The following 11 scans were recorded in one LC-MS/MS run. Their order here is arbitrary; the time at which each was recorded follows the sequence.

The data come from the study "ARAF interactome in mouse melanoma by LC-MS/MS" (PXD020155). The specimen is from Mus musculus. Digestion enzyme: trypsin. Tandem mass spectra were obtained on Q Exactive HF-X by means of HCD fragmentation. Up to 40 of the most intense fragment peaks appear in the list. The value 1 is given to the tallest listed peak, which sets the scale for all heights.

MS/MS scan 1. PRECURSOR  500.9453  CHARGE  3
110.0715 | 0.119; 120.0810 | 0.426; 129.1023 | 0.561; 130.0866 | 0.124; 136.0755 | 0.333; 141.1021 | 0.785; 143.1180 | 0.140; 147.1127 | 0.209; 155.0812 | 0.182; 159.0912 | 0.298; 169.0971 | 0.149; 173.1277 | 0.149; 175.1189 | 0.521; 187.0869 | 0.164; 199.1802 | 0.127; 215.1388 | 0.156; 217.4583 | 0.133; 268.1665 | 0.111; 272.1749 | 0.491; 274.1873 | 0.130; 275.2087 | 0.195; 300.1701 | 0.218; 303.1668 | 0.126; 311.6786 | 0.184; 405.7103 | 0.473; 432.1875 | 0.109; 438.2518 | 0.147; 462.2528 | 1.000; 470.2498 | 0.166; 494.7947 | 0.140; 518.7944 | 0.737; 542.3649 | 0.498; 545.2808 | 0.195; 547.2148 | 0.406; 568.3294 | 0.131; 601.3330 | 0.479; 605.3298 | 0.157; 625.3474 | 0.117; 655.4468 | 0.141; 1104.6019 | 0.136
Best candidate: IWPGYNDLPAVKK - 99%
Annotation:
129.1023: y1-H2O
130.0866: y1-NH3
136.0755: immonium Y
147.1127: y1
159.0912: immonium W
268.1665: int. PAV
272.1749: a2
275.2087: y2
300.1701: b2
432.1875: int. PGYN
542.3649: y5
547.2148: int. PGYND
601.3330: y11^2
655.4468: y6
1104.6019: y10
Elution time: 56.0 minutes

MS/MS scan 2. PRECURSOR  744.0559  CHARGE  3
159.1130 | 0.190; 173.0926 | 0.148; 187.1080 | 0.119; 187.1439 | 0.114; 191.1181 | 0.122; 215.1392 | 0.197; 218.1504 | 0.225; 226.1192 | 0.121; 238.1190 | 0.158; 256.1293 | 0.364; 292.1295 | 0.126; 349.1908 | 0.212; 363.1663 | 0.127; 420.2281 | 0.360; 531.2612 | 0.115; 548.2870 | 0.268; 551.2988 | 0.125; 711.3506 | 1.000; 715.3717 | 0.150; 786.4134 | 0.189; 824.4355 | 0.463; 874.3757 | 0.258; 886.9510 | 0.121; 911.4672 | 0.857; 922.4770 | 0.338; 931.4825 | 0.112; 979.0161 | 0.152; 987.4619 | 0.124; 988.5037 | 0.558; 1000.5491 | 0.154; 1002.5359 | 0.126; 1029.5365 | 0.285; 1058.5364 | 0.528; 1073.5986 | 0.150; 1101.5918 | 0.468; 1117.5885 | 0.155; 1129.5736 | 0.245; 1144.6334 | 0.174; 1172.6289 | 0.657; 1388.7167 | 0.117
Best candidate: ATTLAERSTGLAFSLYQAMAK - 99%
Annotation:
173.0926: b2
187.1439: int. TL-CO
215.1392: int. TL
218.1504: y2
256.1293: b3-H2O
292.1295: int. YQ
349.1908: y3
363.1663: int. YQA
420.2281: y4
531.2612: y5-NH3
548.2870: y5
551.2988: b11^2
711.3506: y6
824.4355: y7
886.9510: y16^2
911.4672: y8
922.4770: y17^2
931.4825: b9
979.0161: y18^2
988.5037: b10
1029.5365: y19^2
1058.5364: y9
1073.5986: a11
1101.5918: b11
1129.5736: y10
1144.6334: a12
1172.6289: b12
1388.7167: b14-H2O
Elution time: 81.2 minutes

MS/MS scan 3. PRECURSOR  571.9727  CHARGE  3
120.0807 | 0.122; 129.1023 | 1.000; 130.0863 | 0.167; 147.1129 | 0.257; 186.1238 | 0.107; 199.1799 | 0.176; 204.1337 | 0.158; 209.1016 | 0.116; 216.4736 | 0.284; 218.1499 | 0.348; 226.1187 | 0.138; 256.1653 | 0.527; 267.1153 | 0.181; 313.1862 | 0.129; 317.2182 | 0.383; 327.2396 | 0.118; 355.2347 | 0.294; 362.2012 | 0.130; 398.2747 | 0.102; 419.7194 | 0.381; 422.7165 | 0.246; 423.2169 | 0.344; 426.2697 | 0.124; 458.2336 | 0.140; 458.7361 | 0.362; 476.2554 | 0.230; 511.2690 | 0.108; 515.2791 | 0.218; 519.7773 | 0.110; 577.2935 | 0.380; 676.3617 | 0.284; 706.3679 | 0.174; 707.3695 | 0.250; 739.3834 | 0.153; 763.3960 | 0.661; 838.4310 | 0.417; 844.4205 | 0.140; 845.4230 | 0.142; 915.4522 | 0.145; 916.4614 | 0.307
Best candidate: VHRFPSNISVTNSAGK - 99%
Annotation:
120.0807: immonium F
129.1023: y1-H2O
130.0863: y1-NH3
147.1129: y1
186.1238: y2-H2O
204.1337: y2
362.2012: y4
419.7194: b7^2
458.2336: y5-H2O
511.2690: b9-NH3^2
519.7773: b9^2
577.2935: y6
676.3617: y7
707.3695: b6-NH3
739.3834: y14^2
763.3960: y8
838.4310: b7
Elution time: 31.1 minutes

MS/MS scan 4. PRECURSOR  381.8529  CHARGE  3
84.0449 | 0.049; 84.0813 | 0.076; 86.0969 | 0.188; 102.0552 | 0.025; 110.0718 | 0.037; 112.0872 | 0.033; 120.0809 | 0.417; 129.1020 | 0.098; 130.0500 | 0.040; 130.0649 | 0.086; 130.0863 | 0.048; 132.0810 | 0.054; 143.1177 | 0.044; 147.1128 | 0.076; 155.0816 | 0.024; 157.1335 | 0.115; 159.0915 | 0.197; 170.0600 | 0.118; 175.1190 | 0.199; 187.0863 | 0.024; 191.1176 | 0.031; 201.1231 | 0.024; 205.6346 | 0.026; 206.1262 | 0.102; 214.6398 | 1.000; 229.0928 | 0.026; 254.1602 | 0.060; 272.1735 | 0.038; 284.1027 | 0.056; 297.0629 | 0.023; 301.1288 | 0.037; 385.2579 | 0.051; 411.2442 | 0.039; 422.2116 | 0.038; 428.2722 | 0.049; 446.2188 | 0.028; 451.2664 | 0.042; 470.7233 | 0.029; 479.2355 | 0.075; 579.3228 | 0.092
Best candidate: WNNWDPRR - 99%
Annotation:
112.0872: immonium R-NH3
159.0915: immonium W
175.1190: y1
206.1262: y3-NH3^2
214.6398: y3^2
229.0928: int. NN
254.1602: int. PR
284.1027: b2-NH3
301.1288: b2
411.2442: y3-NH3
422.2116: y6^2
428.2722: y3
470.7233: y7-NH3^2
479.2355: y7^2
Elution time: 35.9 minutes

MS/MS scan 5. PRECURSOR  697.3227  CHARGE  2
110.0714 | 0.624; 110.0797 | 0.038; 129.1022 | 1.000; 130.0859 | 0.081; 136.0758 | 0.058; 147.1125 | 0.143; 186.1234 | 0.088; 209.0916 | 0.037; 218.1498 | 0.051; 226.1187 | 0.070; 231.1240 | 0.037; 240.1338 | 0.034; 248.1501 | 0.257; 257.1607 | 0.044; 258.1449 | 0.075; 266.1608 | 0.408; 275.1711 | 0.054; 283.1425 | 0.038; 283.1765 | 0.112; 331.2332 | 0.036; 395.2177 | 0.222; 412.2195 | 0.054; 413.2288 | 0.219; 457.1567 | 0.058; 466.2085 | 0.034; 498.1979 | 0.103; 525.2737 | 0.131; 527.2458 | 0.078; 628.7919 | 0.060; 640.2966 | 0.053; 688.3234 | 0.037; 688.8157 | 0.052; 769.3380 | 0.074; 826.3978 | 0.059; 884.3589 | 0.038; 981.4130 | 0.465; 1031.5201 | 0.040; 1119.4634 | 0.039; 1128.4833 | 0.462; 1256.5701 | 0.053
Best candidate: HKFPDEDSYQK - 99%
Annotation:
110.0714: immonium H
129.1022: y1-H2O
130.0859: y1-NH3
136.0758: immonium Y
147.1125: y1
248.1501: b2-H2O
257.1607: y2-H2O
258.1449: y2-NH3
266.1608: b2
275.1711: y2
395.2177: b3-H2O
413.2288: b3
457.1567: int. PDED
628.7919: y10^2
640.2966: y5
769.3380: y6
884.3589: y7
981.4130: y8
1119.4634: b9
1128.4833: y9
1256.5701: y10
Elution time: 23.4 minutes

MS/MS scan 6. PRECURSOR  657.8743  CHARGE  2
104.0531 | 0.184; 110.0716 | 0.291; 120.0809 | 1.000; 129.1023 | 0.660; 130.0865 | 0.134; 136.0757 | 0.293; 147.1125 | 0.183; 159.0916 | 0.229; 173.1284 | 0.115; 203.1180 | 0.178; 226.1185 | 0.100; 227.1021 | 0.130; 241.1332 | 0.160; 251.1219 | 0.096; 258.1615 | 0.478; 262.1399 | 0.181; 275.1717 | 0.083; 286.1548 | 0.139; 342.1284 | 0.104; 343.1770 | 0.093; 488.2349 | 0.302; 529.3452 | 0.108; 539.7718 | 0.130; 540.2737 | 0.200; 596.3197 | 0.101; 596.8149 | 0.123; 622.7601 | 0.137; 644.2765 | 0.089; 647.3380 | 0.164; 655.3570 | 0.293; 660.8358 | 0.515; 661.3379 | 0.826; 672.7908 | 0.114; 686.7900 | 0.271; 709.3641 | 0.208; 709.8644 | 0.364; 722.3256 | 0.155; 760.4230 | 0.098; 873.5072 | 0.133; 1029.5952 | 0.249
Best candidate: WVGVILDEAKGK - 98%
Annotation:
129.1023: y1-H2O
130.0865: y1-NH3
147.1125: y1
159.0916: immonium W
258.1615: a2
286.1548: b2
343.1770: b3
647.3380: y6
760.4230: y7
873.5072: y8
1029.5952: y10
Elution time: 53.5 minutes

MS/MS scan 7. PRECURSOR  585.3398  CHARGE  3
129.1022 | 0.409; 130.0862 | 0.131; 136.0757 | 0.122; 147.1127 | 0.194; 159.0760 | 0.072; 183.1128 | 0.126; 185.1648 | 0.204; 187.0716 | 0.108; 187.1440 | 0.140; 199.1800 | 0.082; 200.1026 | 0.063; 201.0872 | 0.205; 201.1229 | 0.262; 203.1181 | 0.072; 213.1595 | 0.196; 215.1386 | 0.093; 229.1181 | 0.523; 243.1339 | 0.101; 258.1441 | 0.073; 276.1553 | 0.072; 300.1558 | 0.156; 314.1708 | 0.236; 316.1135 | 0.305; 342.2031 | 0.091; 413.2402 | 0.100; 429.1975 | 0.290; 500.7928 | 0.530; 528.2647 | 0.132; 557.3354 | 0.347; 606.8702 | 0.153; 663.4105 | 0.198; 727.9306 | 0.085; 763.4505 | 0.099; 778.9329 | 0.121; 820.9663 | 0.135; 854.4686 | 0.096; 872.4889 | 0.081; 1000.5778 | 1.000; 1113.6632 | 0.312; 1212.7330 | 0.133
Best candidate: IDAELVLPTIRSAVEK - 99%
Annotation:
129.1022: y1-H2O
130.0862: y1-NH3
147.1127: y1
159.0760: int. SA
185.1648: int. LV-CO
187.0716: int. DA
187.1440: int. TI-CO
201.0872: int. AE
201.1229: a2
213.1595: int. LV
215.1386: int. TI
229.1181: b2
243.1339: int. EL
258.1441: y2-H2O
276.1553: y2
300.1558: b3
314.1708: int. AEL
316.1135: int. DAE
342.2031: int. ELV
413.2402: int. AELV
429.1975: b4
500.7928: y9^2
557.3354: y10^2
606.8702: y11^2
663.4105: y12^2
727.9306: y13^2
763.4505: y14^2
820.9663: y15^2
1000.5778: y9
1113.6632: y10
1212.7330: y11
Elution time: 72.5 minutes

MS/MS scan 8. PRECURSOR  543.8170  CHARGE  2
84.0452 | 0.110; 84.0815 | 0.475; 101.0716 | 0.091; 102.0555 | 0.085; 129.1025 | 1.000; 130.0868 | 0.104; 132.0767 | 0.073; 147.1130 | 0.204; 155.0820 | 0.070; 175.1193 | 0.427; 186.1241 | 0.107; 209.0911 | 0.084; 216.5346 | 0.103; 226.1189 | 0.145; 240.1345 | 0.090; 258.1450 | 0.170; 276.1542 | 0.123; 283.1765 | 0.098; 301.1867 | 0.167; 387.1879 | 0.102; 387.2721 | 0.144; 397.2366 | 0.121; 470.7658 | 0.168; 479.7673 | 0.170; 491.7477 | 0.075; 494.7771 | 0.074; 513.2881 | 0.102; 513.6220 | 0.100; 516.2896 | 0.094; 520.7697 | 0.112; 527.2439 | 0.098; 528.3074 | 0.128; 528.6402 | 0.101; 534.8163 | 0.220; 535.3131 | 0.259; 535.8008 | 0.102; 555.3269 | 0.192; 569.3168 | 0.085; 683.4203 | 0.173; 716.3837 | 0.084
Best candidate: RVVAEKQEK - 99%
Annotation:
84.0452: immonium E-H2O
84.0815: immonium K-NH3
101.0716: immonium Q
102.0555: immonium E
129.1025: y1-H2O
130.0868: y1-NH3
147.1130: y1
258.1450: y2-H2O
276.1542: y2
387.1879: y3-NH3
397.2366: b7-H2O^2
470.7658: b8^2
534.8163: prec-H2O^2
535.3131: prec-H2O^2 iso1
555.3269: b5
683.4203: b6
Elution time: 15.6 minutes

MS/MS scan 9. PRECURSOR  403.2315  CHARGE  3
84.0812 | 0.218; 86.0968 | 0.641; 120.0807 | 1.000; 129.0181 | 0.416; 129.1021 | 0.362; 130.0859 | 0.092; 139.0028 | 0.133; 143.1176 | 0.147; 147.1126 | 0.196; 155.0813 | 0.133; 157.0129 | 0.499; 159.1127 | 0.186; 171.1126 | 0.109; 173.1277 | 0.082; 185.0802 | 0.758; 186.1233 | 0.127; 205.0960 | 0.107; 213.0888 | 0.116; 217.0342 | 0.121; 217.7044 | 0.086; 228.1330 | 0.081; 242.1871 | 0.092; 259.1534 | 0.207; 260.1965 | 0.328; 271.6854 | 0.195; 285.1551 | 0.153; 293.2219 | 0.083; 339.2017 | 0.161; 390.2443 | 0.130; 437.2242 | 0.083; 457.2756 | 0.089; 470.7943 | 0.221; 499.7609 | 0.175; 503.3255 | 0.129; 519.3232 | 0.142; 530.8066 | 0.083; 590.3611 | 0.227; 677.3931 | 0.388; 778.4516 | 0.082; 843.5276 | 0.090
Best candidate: FGLNVSSISRK - 99%
Annotation:
84.0812: immonium K-NH3
86.0968: immonium L/I
120.0807: immonium F
129.1021: y1-H2O
130.0859: y1-NH3
147.1126: y1
205.0960: b2
285.1551: int. GLN
339.2017: y6^2
390.2443: y3
503.3255: y4
530.8066: y10^2
590.3611: y5
677.3931: y6
Elution time: 44.3 minutes

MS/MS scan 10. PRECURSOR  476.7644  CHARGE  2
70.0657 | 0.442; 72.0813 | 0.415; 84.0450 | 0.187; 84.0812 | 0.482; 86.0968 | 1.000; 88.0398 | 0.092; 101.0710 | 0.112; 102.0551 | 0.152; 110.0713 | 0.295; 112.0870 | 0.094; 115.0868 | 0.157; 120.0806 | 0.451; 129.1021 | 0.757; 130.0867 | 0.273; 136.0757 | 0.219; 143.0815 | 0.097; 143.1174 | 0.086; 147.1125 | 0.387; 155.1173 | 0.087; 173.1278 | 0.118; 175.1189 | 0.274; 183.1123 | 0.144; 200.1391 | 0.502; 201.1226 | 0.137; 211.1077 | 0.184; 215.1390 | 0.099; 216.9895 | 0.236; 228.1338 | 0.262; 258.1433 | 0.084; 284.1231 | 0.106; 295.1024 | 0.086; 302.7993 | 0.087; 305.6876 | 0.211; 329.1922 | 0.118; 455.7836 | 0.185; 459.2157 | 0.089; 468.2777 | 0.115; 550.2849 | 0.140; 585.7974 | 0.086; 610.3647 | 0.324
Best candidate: NLDPALPGR - 95%
Annotation:
70.0657: immonium P
86.0968: immonium L/I
88.0398: immonium D
112.0870: immonium R-NH3
175.1189: y1
200.1391: a2
211.1077: b2-NH3
228.1338: b2
284.1231: int. DPA
305.6876: y6^2
329.1922: y3
610.3647: y6
Elution time: 44.3 minutes

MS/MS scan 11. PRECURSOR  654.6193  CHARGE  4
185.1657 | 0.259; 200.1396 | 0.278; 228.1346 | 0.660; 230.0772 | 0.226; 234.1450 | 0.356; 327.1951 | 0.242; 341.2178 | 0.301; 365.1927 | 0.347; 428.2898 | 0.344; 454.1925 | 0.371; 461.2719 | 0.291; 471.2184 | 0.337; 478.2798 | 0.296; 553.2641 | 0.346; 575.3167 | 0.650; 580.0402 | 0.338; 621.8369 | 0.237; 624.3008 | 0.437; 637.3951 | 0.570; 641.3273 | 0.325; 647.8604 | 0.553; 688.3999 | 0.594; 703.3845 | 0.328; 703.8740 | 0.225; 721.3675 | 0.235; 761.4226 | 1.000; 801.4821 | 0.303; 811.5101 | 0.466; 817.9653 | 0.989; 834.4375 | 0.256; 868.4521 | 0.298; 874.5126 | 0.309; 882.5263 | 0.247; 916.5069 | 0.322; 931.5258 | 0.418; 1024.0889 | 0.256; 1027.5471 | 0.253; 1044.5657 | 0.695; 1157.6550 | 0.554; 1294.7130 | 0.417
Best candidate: GADNLVAINLIVQHIQDILNGGLSK - 99%
Annotation:
200.1396: int. NL-CO
228.1346: int. NL
230.0772: int. DN
234.1450: y2
341.2178: int. INL
365.1927: int. VQH
454.1925: b5-NH3
461.2719: y5
471.2184: b5
478.2798: int. IVQH
553.2641: b6-NH3
575.3167: y6
624.3008: b7-NH3
641.3273: b7
647.8604: y12^2
688.3999: y7
761.4226: y14^2
801.4821: y8
817.9653: y15^2
868.4521: b9
874.5126: y16^2
916.5069: y9
931.5258: y17^2
1027.5471: y10-NH3
1044.5657: y10
1157.6550: y11
1294.7130: y12
Elution time: 105.9 minutes